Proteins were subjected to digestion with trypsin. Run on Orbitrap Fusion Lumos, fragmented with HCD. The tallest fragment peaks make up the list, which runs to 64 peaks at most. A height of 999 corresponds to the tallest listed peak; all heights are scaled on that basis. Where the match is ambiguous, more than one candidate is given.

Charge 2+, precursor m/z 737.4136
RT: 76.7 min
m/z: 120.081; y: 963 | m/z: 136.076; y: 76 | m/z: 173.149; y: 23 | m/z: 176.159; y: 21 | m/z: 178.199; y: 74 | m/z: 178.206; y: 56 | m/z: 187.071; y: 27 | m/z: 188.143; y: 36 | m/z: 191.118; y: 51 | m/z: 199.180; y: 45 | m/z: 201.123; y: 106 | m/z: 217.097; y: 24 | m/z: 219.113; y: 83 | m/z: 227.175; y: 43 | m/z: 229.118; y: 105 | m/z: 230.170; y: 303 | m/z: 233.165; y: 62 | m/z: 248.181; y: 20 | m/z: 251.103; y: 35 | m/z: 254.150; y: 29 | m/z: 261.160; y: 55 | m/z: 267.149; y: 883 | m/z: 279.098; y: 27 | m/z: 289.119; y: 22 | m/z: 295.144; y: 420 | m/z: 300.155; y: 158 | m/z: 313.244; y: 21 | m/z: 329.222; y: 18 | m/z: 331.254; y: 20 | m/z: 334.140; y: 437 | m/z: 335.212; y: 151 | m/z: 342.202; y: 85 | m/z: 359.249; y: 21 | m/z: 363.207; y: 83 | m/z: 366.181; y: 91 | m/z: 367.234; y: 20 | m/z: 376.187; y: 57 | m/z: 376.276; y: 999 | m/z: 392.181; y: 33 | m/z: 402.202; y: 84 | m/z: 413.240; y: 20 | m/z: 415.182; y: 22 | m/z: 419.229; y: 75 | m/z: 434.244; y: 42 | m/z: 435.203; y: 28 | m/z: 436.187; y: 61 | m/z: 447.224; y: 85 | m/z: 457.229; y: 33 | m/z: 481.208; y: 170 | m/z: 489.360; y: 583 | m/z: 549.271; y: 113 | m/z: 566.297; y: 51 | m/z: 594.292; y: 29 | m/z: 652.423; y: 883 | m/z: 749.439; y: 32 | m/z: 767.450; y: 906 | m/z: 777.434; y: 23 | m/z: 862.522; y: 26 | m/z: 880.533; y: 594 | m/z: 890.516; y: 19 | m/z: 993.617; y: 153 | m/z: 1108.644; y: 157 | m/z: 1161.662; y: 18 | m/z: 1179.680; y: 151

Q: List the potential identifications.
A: FFADLLDYIK[TMT6plex], probability 0.99

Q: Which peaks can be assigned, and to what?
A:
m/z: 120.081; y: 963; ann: imm. F | m/z: 136.076; y: 76; ann: imm. Y | m/z: 173.149; y: 23; ann: n/a | m/z: 176.159; y: 21; ann: n/a | m/z: 178.199; y: 74; ann: n/a | m/z: 178.206; y: 56; ann: n/a | m/z: 187.071; y: 27; ann: internal AD | m/z: 188.143; y: 36; ann: n/a | m/z: 191.118; y: 51; ann: internal FA-28 | m/z: 199.180; y: 45; ann: internal LL-28 | m/z: 201.123; y: 106; ann: internal DL-28 | m/z: 217.097; y: 24; ann: n/a | m/z: 219.113; y: 83; ann: internal FA | m/z: 227.175; y: 43; ann: internal LL | m/z: 229.118; y: 105; ann: internal DL | m/z: 230.170; y: 303; ann: intact tag | m/z: 233.165; y: 62; ann: n/a | m/z: 248.181; y: 20; ann: n/a | m/z: 251.103; y: 35; ann: internal DY-28 | m/z: 254.150; y: 29; ann: n/a | m/z: 261.160; y: 55; ann: n/a | m/z: 267.149; y: 883; ann: a2 | m/z: 279.098; y: 27; ann: internal DY | m/z: 289.119; y: 22; ann: n/a | m/z: 295.144; y: 420; ann: b2 | m/z: 300.155; y: 158; ann: internal ADL | m/z: 313.244; y: 21; ann: n/a | m/z: 329.222; y: 18; ann: n/a | m/z: 331.254; y: 20; ann: n/a | m/z: 334.140; y: 437; ann: internal FAD | m/z: 335.212; y: 151; ann: n/a | m/z: 342.202; y: 85; ann: internal DLL | m/z: 359.249; y: 21; ann: y1-17 | m/z: 363.207; y: 83; ann: n/a | m/z: 366.181; y: 91; ann: b3 | m/z: 367.234; y: 20; ann: n/a | m/z: 376.187; y: 57; ann: n/a | m/z: 376.276; y: 999; ann: y1 | m/z: 392.181; y: 33; ann: internal LDY | m/z: 402.202; y: 84; ann: n/a | m/z: 413.240; y: 20; ann: internal ADLL | m/z: 415.182; y: 22; ann: n/a | m/z: 419.229; y: 75; ann: n/a | m/z: 434.244; y: 42; ann: n/a | m/z: 435.203; y: 28; ann: n/a | m/z: 436.187; y: 61; ann: n/a | m/z: 447.224; y: 85; ann: internal FADL | m/z: 457.229; y: 33; ann: internal DLLD | m/z: 481.208; y: 170; ann: b4 | m/z: 489.360; y: 583; ann: y2 | m/z: 549.271; y: 113; ann: n/a | m/z: 566.297; y: 51; ann: a5 | m/z: 594.292; y: 29; ann: b5 | m/z: 652.423; y: 883; ann: y3 | m/z: 749.439; y: 32; ann: y4-18 | m/z: 767.450; y: 906; ann: y4 | m/z: 777.434; y: 23; ann: n/a | m/z: 862.522; y: 26; ann: y5-18 | m/z: 880.533; y: 594; ann: y5 | m/z: 890.516; y: 19; ann: n/a | m/z: 993.617; y: 153; ann: y6 | m/z: 1108.644; y: 157; ann: y7 | m/z: 1161.662; y: 18; ann: y8-18 | m/z: 1179.680; y: 151; ann: y8

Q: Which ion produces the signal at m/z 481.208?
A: The ion b4 gives the peak at m/z 481.208; it corresponds to the first 4 residues (FFAD), charge 1+.

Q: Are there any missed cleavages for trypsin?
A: None present.